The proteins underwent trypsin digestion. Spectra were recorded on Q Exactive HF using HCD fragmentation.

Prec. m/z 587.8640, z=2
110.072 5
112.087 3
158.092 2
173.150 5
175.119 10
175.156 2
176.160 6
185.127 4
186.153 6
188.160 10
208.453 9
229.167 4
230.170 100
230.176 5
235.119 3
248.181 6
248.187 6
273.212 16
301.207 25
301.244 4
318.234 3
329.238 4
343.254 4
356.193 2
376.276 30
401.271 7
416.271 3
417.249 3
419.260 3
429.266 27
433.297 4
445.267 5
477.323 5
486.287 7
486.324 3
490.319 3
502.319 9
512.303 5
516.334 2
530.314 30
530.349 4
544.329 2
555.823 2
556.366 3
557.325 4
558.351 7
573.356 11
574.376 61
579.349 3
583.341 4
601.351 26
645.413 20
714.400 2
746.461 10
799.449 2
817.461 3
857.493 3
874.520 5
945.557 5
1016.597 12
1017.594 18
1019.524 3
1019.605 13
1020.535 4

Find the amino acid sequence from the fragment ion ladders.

Precursor record: m/z 587.8640 | charge 2+ | neutral mass 1173.713 Da.

The y ions, taken from the C-terminus, build up from water plus a proton (19.018):
y1 376.276: +357.258 = K(+229.16)
y2 477.323: +101.047 = T
y3 574.376: +97.053 = P
y4 645.413: +71.037 = A
y5 746.461: +101.048 = T
y6 874.520: +128.059 = Q
Delta (MH+ - last y): 300.20 = A with the terminal +229.16

Take a proton (1.007) as the start and read the b series from the N-terminus:
b1 301.207: +300.200 = A with the terminal +229.16
b2 429.266: +128.059 = Q
b3 530.314: +101.048 = T
b4 601.351: +71.037 = A
b6 799.449: +198.098 = a gap consistent with P + T
Remaining mass between the last b ion and MH+ - H2O: 357.26 = K(+229.16)

[+229.1629]-AQTAPTK[+229.1629] is the matched peptide, and its calculated mass is 1173.712 Da.

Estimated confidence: confident
Matched peaks: 376.276: y1, 477.323: y2, 574.376: y3, 645.413: y4, 746.461: y5, 874.520: y6, 301.207: b1, 429.266: b2, 530.314: b3, 601.351: b4, 799.449: b6, 556.366: y3-H2O, 857.493: y6-NH3, 512.303: b3-H2O, 583.341: b4-H2O, 273.212: a1, 401.271: a2, 502.319: a3, 573.356: a4, 579.349: precursor-NH3++, 230.170: tag ion